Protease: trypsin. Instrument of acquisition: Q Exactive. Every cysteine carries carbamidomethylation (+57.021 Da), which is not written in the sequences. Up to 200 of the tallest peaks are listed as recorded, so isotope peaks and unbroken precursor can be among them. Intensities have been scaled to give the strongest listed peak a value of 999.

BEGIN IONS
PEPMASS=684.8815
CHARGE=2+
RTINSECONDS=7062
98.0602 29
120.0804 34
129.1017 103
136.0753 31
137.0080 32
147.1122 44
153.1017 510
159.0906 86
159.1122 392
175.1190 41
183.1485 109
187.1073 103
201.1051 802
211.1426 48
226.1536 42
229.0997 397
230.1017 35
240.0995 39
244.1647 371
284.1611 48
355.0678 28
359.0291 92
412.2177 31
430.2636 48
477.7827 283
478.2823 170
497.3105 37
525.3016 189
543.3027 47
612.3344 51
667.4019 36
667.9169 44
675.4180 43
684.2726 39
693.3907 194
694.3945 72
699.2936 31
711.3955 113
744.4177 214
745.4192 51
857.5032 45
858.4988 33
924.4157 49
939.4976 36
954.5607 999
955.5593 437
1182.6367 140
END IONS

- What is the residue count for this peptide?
  It has 13 residues.

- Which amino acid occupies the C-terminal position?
  Residue: lysine (K).

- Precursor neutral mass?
  The neutral mass is 1367.748 Da, from (m/z − 1.00728) × 2.

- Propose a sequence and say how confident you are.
  SVPMPLSNISVPK
Match probability: 99%
Next best: none close

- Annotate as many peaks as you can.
  129.1017 is y1-H2O, 147.1122 is y1, 159.1122 is a2, 183.1485 is int. PL-CO, 187.1073 is b2, 201.1051 is int. PM-CO, 211.1426 is int. PL, 226.1536 is y2-H2O, 229.0997 is int. PM, 230.1017 is int. PM iso1, 244.1647 is y2, 284.1611 is b3, 412.2177 is int. PLSN, 430.2636 is y4, 477.7827 is y9++, 478.2823 is y9++ iso1, 525.3016 is int. PLSNI, 543.3027 is y10++, 612.3344 is int. PLSNIS, 744.4177 is y7, 745.4192 is y7 iso1, 857.5032 is y8, 858.4988 is y8 iso1, 939.4976 is b9, 954.5607 is y9, 955.5593 is y9 iso1, 1182.6367 is y11